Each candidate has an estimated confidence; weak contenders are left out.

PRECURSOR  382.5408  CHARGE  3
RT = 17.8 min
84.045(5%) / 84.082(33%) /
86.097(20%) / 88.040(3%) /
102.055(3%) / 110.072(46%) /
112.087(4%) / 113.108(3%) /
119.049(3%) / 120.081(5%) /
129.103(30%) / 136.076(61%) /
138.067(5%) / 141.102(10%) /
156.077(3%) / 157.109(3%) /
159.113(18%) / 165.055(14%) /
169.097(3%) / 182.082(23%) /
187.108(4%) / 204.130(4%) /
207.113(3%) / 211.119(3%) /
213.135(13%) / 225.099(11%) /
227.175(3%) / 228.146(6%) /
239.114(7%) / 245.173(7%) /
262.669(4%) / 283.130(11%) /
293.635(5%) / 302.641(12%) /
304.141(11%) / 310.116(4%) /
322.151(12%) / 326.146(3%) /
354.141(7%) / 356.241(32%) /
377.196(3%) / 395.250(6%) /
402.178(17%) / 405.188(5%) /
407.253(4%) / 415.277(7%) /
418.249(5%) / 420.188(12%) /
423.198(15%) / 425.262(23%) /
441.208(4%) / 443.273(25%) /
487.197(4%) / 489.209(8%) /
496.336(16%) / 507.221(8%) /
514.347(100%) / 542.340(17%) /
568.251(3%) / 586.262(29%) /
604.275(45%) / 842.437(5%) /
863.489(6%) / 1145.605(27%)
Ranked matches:
  RAKSVPSHTY (confidence 99%)
PTMs: none
Share of listed intensity explained: 78%
Backbone bonds with an ion: 8 of 9
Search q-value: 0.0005
Observed mass: 1144.601 Da
Order taken from the database: R1-A2
Fragment ions: [(514.35, "a5"), (136.08, "imm. Y"), (110.07, "imm. H"), (604.28, "y5"), (84.08, "imm. K-NH3"), (356.24, "b3"), (586.26, "y5-H2O"), (1145.61, "prec"), (443.27, "b4"), (425.26, "b4-H2O"), (182.08, "y1"), (159.11, "int. SV-CO"), (542.34, "b5"), (402.18, "y3-H2O"), (423.20, "int. PSHT"), (213.14, "b4-H2O(2+)"), (302.64, "y5(2+)"), (420.19, "y3"), (322.15, "int. PSH"), (304.14, "int. PSH-H2O"), (225.10, "int. SH"), (283.13, "y2"), (507.22, "y4"), (489.21, "y4-H2O"), (239.11, "int. HT"), (415.28, "a4"), (228.15, "b2"), (863.49, "b8"), (293.64, "y5-H2O(2+)"), (262.67, "b5-H2O(2+)"), (112.09, "imm. R-NH3"), (187.11, "int. SV"), (211.12, "b2-NH3"), (169.10, "int. SV-H2O"), (326.15, "int. SHT")]

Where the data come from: Species: Homo sapiens. Experimental condition: extract: MHC class I immunoprecipitated peptides. The peptides went into the measurement without being digested by a protease. Instrument for these spectra: orbitrap.